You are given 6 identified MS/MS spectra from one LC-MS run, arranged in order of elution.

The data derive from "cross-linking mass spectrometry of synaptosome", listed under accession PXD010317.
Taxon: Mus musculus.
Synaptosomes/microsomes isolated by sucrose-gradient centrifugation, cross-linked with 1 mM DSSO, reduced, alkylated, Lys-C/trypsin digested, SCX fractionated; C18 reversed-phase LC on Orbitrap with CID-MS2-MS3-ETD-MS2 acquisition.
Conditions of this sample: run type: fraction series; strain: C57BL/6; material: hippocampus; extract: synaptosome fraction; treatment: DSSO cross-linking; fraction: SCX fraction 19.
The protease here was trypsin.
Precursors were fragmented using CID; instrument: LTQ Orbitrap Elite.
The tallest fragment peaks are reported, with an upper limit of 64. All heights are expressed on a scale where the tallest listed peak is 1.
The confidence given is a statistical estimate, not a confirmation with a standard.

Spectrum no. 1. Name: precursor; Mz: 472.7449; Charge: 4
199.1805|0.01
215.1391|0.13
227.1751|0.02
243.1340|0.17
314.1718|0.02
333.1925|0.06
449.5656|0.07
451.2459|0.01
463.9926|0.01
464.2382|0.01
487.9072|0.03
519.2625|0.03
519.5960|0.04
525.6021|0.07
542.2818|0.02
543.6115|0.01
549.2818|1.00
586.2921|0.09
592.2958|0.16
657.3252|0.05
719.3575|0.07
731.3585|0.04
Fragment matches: 215.14 -> a2+; 243.13 -> b2+; 314.17 -> b3+; 333.19 -> y2+; 449.57 -> y11+++; 487.91 -> y12+++; 519.26 -> b14+++; 519.60 -> b14+++ isotope; 525.60 -> y13+++; 542.28 -> b5+; 549.28 -> y14+++; 592.30 -> y15+++; 731.36 -> y12++
Peptide: LEALDANSRKQEAEWK
Confidence: 90%
Modified residues: none; Observed mass: 1886.950 Da

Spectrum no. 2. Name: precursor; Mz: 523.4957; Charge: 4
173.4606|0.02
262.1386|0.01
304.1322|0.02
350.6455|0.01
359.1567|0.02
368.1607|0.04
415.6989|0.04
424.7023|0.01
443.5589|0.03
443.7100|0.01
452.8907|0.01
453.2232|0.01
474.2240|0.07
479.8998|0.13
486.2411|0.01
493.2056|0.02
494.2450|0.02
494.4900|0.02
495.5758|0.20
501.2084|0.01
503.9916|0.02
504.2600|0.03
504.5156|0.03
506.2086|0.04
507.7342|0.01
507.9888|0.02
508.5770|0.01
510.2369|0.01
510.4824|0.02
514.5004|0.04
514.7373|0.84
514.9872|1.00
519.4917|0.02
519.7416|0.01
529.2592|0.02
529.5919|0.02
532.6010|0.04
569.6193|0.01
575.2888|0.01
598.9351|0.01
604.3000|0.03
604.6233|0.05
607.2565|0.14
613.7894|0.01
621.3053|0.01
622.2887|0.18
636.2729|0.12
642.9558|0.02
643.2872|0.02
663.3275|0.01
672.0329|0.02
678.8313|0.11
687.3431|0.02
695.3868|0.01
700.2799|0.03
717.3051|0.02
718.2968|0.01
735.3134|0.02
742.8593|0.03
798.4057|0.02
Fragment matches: 262.14 -> y2+; 304.13 -> y5++; 359.16 -> y6-H2O++; 368.16 -> y6++; 415.70 -> y7-H2O++; 424.70 -> y7++; 443.71 -> b7++; 452.89 -> b11+++; 453.22 -> b11+++ isotope; 495.58 -> b12+++; 506.21 -> y4+; 529.26 -> b13+++; 529.59 -> b13+++ isotope; 607.26 -> y5+; 622.29 -> b10++; 636.27 -> b5+; 678.83 -> b11++; 717.31 -> y6-H2O+; 735.31 -> y6+; 742.86 -> b12++
Peptide: YSRNDLHLEDIQTDEDK
Confidence: 90%
Modified residues: none; Observed mass: 2089.954 Da

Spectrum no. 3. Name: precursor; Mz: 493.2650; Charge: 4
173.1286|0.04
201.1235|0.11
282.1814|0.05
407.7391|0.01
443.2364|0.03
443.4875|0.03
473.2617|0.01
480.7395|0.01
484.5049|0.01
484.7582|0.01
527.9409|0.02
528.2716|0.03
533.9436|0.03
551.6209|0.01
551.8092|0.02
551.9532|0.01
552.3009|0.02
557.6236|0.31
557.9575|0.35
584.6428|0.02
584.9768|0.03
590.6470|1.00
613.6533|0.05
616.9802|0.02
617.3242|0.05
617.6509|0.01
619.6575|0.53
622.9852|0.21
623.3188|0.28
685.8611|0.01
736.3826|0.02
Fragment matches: 173.13 -> a2+; 201.12 -> b2+; 282.18 -> b3-H2O+; 443.24 -> y15++++; 443.49 -> y15++++ isotope; 533.94 -> y13+++; 551.81 -> y9++; 557.62 -> y14+++; 557.96 -> y14+++ isotope; 590.65 -> y15+++; 617.32 -> y10++; 619.66 -> y16+++; 685.86 -> y11++; 736.38 -> y12++
Peptide: LSVAQTHMTQWVGTVRR
Confidence: 99%
Modified residues: none; Observed mass: 1969.031 Da

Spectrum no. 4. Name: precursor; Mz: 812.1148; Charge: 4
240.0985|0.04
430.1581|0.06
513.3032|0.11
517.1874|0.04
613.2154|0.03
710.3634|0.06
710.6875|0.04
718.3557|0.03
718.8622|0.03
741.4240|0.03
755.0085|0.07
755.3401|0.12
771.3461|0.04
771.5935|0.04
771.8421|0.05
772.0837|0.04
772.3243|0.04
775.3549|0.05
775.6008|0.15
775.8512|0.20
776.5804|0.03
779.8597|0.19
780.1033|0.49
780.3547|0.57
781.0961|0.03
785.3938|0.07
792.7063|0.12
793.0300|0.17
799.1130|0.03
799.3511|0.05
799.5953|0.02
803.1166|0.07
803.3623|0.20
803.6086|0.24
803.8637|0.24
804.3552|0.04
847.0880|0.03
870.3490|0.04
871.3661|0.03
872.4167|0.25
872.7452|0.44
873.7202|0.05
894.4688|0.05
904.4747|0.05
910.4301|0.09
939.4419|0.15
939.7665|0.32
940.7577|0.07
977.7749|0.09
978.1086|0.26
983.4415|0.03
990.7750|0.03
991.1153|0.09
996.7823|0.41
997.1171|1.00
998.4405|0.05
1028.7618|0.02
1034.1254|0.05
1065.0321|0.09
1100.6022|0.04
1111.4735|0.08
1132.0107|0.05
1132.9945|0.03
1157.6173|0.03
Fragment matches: 240.10 -> b2-H2O+; 430.16 -> b4+; 517.19 -> b5+; 613.22 -> b6-H2O+; 755.01 -> y19+++; 755.34 -> y6-NH3+; 779.86 -> y28++++; 780.10 -> y28++++ isotope; 780.35 -> y28++++ 2nd isotope; 792.71 -> y20+++; 870.35 -> b9+; 872.42 -> y23+++; 872.75 -> y23+++ isotope; 910.43 -> y24+++; 939.44 -> y25+++; 940.76 -> b26+++; 977.77 -> y26+++; 978.11 -> y26+++ isotope; 983.44 -> b10+; 996.78 -> y27+++; 997.12 -> y27+++ isotope; 1132.01 -> y19++
Peptide: (+42.01)-SQGDSNPAAIPHAAEDIQGDDRWMSQHNR
Confidence: 90%
Modified residues: acetylation on the N-terminus; Observed mass: 3244.430 Da

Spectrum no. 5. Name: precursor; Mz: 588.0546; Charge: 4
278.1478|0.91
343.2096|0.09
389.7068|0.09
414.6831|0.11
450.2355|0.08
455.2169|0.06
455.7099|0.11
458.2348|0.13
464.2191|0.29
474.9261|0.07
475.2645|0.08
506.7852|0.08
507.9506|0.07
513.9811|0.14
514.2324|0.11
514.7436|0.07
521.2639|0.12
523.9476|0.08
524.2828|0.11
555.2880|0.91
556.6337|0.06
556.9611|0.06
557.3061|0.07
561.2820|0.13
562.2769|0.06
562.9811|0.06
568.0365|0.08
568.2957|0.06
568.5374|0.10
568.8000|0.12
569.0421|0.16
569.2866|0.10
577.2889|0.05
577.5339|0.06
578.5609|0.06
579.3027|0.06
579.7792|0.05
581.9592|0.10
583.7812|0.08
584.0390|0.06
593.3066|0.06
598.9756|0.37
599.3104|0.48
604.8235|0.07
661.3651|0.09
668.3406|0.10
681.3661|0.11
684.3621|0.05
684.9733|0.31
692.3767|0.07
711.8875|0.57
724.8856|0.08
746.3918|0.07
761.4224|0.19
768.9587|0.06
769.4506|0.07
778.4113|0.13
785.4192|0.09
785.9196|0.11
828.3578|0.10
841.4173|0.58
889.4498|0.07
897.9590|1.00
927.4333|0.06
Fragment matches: 278.15 -> y5++; 343.21 -> y3+; 414.68 -> b7++; 455.22 -> b8-H2O++; 455.71 -> b8-NH3++; 458.23 -> y4+; 464.22 -> b8++; 474.93 -> y13+++; 475.26 -> y13+++ isotope; 507.95 -> y14+++; 514.74 -> b9++; 555.29 -> y5+; 561.28 -> b15+++; 562.28 -> b10-H2O++; 598.98 -> b16+++; 599.31 -> b16+++ isotope; 604.82 -> y11++; 661.37 -> y12++; 711.89 -> y13++; 761.42 -> y14++; 828.36 -> b7+; 841.42 -> b15++; 889.45 -> b16-NH3++; 897.96 -> b16++; 927.43 -> b8+
Peptide: VHNTNDFVTLRTPEGLPDAPR
Confidence: 90%
Modified residues: none; Observed mass: 2348.189 Da

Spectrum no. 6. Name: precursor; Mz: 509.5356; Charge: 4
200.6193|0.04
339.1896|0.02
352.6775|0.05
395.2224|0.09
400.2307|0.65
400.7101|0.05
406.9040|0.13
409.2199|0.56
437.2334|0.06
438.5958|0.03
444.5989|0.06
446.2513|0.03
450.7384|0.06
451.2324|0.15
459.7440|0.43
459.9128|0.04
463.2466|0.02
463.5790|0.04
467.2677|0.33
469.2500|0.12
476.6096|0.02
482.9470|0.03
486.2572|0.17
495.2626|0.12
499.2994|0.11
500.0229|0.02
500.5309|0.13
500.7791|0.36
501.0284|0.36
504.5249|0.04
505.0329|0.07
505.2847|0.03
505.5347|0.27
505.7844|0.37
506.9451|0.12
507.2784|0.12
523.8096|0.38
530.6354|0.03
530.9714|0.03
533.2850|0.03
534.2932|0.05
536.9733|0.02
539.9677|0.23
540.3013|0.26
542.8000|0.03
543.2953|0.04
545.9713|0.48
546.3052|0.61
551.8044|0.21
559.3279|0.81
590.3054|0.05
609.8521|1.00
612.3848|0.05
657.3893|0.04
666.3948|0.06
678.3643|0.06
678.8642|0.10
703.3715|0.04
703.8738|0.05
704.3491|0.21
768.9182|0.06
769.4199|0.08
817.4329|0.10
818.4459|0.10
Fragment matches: 200.62 -> y4++; 352.68 -> b7++; 400.23 -> y4+; 400.71 -> b8-NH3++; 406.90 -> y12+++; 409.22 -> b8++; 444.60 -> y13+++; 446.25 -> b4+; 450.74 -> b9-H2O++; 451.23 -> b9-NH3++; 459.74 -> b9++; 467.27 -> y9++; 486.26 -> b10-H2O++; 495.26 -> b10++; 499.30 -> y5+; 505.03 -> precursor-H2O++++; 505.28 -> precursor-NH3++++; 523.81 -> y10++; 530.64 -> y16+++; 530.97 -> y16+++ isotope; 533.29 -> b5+; 542.80 -> b11-H2O++; 543.30 -> b11-NH3++; 545.97 -> b16+++; 546.31 -> b16+++ isotope; 551.80 -> b11++; 559.33 -> y11++; 590.31 -> b6+; 609.85 -> y12++; 612.38 -> y6+; 657.39 -> y13-H2O++; 666.39 -> y13++; 703.37 -> b14-H2O++; 703.87 -> b14-H2O++ isotope; 704.35 -> b7+; 768.92 -> b15++; 769.42 -> b15++ isotope; 817.43 -> b8+; 818.45 -> b16++
Peptide: RAAFSGNLTALPSHLVPAGR
Confidence: 98%
Modified residues: none; Observed mass: 2034.113 Da